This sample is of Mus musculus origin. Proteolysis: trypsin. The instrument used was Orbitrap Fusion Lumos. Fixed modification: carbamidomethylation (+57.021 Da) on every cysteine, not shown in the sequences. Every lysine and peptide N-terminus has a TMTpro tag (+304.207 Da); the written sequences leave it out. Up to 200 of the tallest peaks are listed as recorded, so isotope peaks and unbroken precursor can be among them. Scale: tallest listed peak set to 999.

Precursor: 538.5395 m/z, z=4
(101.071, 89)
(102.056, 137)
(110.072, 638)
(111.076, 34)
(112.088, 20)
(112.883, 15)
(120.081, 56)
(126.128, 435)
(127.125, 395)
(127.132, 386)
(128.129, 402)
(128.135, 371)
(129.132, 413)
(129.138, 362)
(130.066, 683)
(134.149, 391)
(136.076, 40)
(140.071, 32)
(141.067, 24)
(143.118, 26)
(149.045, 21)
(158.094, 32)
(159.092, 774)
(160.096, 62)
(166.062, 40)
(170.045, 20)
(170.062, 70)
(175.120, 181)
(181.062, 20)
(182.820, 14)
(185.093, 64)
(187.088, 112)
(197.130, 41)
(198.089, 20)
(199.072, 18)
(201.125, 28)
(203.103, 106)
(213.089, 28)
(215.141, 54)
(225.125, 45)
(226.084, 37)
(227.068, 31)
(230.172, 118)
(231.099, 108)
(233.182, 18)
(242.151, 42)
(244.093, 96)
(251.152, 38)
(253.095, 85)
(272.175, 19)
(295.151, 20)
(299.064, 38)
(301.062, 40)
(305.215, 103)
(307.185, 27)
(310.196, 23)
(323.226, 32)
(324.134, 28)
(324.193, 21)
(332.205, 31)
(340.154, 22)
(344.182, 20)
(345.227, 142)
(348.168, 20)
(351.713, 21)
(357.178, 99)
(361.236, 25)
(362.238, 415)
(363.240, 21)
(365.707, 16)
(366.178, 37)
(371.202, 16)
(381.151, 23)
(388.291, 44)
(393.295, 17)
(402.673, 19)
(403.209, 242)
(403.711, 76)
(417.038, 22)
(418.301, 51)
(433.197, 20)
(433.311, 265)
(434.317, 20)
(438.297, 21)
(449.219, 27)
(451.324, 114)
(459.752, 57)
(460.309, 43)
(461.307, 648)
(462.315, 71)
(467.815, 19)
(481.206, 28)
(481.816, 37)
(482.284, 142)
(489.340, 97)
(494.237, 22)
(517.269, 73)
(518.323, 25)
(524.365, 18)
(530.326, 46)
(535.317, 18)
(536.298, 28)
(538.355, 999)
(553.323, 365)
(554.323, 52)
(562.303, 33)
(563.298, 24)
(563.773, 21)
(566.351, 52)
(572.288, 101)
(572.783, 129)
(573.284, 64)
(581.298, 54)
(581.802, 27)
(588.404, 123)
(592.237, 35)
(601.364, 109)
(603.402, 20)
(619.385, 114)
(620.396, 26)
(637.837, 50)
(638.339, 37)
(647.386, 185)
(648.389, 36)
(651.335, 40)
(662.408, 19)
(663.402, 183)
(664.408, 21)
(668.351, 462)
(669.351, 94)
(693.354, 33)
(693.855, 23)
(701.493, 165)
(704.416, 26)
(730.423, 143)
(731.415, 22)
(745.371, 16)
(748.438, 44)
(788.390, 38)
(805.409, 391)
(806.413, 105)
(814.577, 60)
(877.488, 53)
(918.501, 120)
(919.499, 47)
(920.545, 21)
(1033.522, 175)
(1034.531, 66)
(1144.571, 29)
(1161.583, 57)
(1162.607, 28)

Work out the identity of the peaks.
y1 +R 175.12; y3 +GL 345.23; y4 +H 482.28; y5 +A 553.32; y6 +D 668.35; y7 +H 805.41; y7++ 403.21; y8 +I 918.50; y8++ 459.75; y9 +D 1033.52; y9++ 517.27; y10 +Q 1161.58; y10++ 581.30; y11++ +L 637.84; b1 +G 362.24; b2 +V 461.31; b3 +W 647.39; b4 +T 748.44; y1-NH3 158.09; y5-NH3 536.30; y7-NH3 788.39; y10-H2O++ 572.29; y10-NH3++ 572.78; y12-H2O++ 693.35; b4-H2O 730.42; a2 433.31; internal TE-CO 203.10; internal TE-H2O 213.09; internal TE 231.10; internal LQ 242.15; internal QD 244.09; internal IH 251.15; internal HD 253.10; internal HDA 324.13; internal TEL 344.18; internal LQD 357.18; internal DIH 366.18; internal DAHG 381.15; internal DIHD 481.21; internal QDIH 494.24; immonium Q 101.07; immonium E 102.06; immonium H 110.07; immonium R-NH3 112.09; immonium W 159.09; intact tag 305.22; reporter ion 126.13; reporter ion 127.13; reporter ion 127.13; reporter ion 128.13; reporter ion 128.14; reporter ion 129.13; reporter ion 129.14; reporter ion 134.15; immonium H isotope 111.08; immonium W isotope 160.10; b1 isotope 363.24; y7++ isotope 403.71; a2 isotope 434.32; b2 isotope 462.32; y5 isotope 554.32; y10-NH3++ isotope 573.28; y10++ isotope 581.80; y11++ isotope 638.34; b3 isotope 648.39; y6 isotope 669.35; y12-H2O++ isotope 693.86; y7 isotope 806.41; y8 isotope 919.50; y9 isotope 1034.53

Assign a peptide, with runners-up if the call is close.
GVWTELQDIHDAHGLR - 99%

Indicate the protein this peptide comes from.
Aftiphilin (Aftph, Q80WT5), residues 696 to 711.

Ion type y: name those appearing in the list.
y1, y3, y4, y5, y6, y7, y8, y9, y10 and y11.

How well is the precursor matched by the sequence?
The mass error is +4.4 ppm, as the calculated m/z is 538.5371.